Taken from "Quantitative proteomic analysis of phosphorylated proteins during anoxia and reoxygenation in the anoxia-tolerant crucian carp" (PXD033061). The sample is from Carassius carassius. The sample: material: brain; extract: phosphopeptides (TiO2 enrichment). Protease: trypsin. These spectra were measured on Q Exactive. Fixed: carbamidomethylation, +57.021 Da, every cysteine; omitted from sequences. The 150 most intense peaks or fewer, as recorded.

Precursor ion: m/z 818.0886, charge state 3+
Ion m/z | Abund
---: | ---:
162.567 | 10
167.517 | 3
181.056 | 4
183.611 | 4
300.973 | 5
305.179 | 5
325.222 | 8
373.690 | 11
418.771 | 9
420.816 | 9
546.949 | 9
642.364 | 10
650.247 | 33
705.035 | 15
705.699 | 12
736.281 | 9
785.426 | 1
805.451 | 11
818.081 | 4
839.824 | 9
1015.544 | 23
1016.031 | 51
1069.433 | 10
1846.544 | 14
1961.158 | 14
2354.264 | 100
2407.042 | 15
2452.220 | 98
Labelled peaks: y6(2+) = 373.690, y14(2+) = 805.451, y18(2+) = 1015.544, b18(2+) = 1016.031, b3-H3PO4 = 325.222, precursor-H3PO4(3+) = 785.426
First choice: KLT(ph)PGHELQPLALIDARPCSR (60%)